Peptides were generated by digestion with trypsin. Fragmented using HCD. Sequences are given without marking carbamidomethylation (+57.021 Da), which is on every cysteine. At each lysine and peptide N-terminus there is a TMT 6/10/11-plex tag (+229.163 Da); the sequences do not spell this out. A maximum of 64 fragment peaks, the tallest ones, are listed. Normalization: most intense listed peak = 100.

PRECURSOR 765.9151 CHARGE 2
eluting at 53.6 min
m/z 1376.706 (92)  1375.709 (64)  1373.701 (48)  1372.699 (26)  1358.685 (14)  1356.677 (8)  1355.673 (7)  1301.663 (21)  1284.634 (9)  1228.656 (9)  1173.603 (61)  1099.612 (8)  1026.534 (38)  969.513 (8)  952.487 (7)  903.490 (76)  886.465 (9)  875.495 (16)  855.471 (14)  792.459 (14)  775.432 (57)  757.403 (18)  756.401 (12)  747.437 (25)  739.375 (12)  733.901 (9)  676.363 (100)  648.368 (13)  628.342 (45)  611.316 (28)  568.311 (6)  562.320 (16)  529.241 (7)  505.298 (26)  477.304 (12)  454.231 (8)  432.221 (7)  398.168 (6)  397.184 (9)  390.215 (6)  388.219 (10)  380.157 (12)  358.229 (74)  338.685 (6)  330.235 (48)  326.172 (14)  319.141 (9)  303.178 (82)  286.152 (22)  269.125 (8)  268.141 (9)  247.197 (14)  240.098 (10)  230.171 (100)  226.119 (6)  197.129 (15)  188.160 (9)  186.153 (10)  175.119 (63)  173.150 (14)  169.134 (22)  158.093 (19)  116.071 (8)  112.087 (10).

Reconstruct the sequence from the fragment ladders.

The neutral mass of the precursor (m/z 765.9151, 2+) is 1529.816 Da.

Reading from the C-terminal end, the y series starts at water plus a proton (19.018):
y1 175.119: +156.101 = R
y2 303.178: +128.059 = Q
y3 432.221: +129.043 = E
y5 628.342: +196.121 = possibly P + V
y6 756.401: +128.059 = Q
y7 855.471: +99.070 = V
y8 969.513: +114.042 = N
y9 1026.534: +57.021 = G
y10 1173.603: +147.069 = F
From the final y ion to the whole peptide (MH+): 357.22 = Q with the terminal +229.16

Beginning at a proton (1.007), read the b ions from the N-terminus:
b1 358.229: +357.222 = Q with the terminal +229.16
b2 505.298: +147.069 = F
b3 562.320: +57.022 = G
b4 676.363: +114.043 = N
b5 775.432: +99.069 = V
b6 903.490: +128.058 = Q
b8 1099.612: +196.122 = possibly P + V
b9 1228.656: +129.044 = E
Last b ion to whole peptide (MH+, less water): 284.16 = possibly Q + R

Combined: QFGNVQ{196.122}EQR. These steps give only the mass of each gap.

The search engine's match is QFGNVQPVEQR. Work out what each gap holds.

196.122 = PV (calculated 196.121)
The peptide's calculated mass is 1529.815 Da.

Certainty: 0.99
Annotated peaks: 112.087 -> immonium R-NH3 | 158.093 -> y1-NH3 | 169.134 -> internal-PV-CO | 175.119 -> y1 | 197.129 -> internal-PV | 226.119 -> internal-QP | 230.171 -> tag ion | 286.152 -> y2-NH3 | 303.178 -> y2 | 319.141 -> internal-FGN | 326.172 -> internal-PVE | 330.235 -> a1 | 358.229 -> b1 | 432.221 -> y3 | 454.231 -> internal-QPVE | 477.304 -> a2 | 505.298 -> b2 | 562.320 -> b3 | 611.316 -> y5-NH3 | 628.342 -> y5 | 648.368 -> a4 | 676.363 -> b4 | 739.375 -> y6-NH3 | 747.437 -> a5 | 756.401 -> y6 | 757.403 -> precursor-NH3^2+ | 775.432 -> b5 | 855.471 -> y7 | 875.495 -> a6 | 886.465 -> b6-NH3 | 903.490 -> b6 | 952.487 -> y8-NH3 | 969.513 -> y8 | 1026.534 -> y9 | 1099.612 -> b8 | 1173.603 -> y10 | 1228.656 -> b9